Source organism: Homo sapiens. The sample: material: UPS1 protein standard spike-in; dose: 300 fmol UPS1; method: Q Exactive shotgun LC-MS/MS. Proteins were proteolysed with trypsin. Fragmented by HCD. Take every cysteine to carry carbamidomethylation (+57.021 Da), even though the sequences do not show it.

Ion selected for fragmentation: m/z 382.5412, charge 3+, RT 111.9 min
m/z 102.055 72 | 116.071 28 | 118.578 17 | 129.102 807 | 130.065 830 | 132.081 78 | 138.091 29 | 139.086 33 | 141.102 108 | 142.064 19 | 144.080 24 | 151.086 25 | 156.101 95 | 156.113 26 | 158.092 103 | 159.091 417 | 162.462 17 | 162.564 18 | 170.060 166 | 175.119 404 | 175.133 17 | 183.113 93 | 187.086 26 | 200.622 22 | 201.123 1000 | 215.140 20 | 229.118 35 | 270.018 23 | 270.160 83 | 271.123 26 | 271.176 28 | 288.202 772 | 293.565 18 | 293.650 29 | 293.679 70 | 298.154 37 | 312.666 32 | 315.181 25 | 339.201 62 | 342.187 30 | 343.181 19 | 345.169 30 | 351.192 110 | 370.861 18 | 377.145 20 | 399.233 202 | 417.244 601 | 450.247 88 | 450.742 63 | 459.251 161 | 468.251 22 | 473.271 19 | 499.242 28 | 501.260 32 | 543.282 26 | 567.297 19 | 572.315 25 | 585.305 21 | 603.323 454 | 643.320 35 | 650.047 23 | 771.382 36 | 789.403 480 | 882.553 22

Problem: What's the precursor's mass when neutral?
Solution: 1144.602 Da [(m/z − 1.00728) × 3].

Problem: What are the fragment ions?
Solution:
* 175.119 = y1
* 288.202 = y2
* 417.244 = y3
* 603.323 = y4
* 789.403 = y5
* 459.251 = y6^2
* 229.118 = b2
* 158.092 = y1-17
* 271.176 = y2-17
* 399.233 = y3-18
* 293.650 = y4-17^2
* 450.247 = y6-18^2
* 450.742 = y6-17^2
* 339.201 = b3-18
* 201.123 = a2
* 315.181 = internal-KW
* 501.260 = internal-KWW
* 102.055 = E immonium
* 159.091 = W immonium

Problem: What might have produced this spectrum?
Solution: DLKWWELR
Chance of being right: 99%
Not ruled out: -

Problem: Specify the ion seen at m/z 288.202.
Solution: m/z: 288.202 | Ion: y2 | Description: the last 2 residues (LR), charge 1+